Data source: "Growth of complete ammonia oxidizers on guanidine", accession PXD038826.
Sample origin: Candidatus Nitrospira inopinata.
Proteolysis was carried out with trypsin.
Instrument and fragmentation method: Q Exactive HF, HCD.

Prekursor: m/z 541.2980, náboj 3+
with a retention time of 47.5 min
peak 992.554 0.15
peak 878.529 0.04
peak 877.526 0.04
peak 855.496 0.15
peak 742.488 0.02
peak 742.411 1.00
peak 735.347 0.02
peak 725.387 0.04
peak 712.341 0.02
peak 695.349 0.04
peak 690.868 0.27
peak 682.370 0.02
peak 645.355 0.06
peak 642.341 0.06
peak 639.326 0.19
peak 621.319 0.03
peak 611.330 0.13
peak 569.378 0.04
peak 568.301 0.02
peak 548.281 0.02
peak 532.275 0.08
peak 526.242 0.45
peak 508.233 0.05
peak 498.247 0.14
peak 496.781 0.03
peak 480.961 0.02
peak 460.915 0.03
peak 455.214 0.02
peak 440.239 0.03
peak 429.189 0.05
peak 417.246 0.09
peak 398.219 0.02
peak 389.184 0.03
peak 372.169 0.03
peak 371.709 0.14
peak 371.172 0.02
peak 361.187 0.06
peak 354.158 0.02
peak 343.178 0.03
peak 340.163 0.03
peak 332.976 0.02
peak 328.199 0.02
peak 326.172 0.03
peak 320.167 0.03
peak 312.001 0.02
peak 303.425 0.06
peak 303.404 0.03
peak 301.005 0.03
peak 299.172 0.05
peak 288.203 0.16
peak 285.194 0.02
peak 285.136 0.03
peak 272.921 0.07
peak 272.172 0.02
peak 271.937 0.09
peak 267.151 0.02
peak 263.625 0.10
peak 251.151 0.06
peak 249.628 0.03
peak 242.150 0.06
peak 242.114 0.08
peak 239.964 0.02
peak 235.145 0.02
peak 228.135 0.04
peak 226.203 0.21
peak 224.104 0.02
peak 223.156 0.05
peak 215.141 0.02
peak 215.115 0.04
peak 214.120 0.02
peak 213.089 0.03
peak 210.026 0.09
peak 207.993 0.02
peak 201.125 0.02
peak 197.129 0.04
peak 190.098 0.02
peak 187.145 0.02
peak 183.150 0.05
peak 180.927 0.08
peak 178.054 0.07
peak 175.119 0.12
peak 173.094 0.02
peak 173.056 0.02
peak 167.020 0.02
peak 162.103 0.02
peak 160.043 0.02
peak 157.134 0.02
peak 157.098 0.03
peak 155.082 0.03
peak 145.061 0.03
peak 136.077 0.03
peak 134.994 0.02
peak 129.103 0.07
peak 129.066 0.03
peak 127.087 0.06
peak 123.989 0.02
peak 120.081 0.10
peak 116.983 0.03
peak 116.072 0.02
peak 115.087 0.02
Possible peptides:
  GAIPGSFHIPLDELR	0.99
Modifications: none; Chemical formula: C74H116N20O21; Theoretical neutral mass: 1620.8624 Da; Mass error: +6.0 ppm; Matched intensity: 60%; Bond coverage: 11 of 14; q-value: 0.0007; Protein match: Multifunctional NAD(FAD)-dependent oxidoreductase/hodanese domain-/SirA-like redox domain/Peroxiredoxin domain-containing protein (NITINOP_0623, A0A0S4KR04); Location: 489-503; Taxon: Candidatus Nitrospira; Precursor neutral mass: 1620.872 Da; Order not shown by the fragments: G1-A2, G5-F7
Fragment assignments:
y1	175.119
y2	288.203
y3	417.246
y4	532.275
y5	645.355
y6	742.411
y6^2	371.709
y7	855.496
y8	992.554
y8^2	496.781
y11^2	642.341
y12^2	690.868
y12^3	460.915
b2	129.066
b3	242.150
y6-NH3	725.387
int. PG-CO	127.087
int. GS	145.061
int. PG	155.082
int. HI-CO	223.156
int. PGS-H2O	224.104
int. PGS	242.114
int. HI	251.151
int. FH	285.136
int. PLD	326.172
int. SFH-H2O	354.158
int. SFH	372.169
int. PGSF	389.184
int. FHI	398.219
int. GSFH	429.189
int. PLDE	455.214
int. PGSFH	526.242
int. PLDEL	568.301
int. PGSFHI	639.326
immonium F	120.081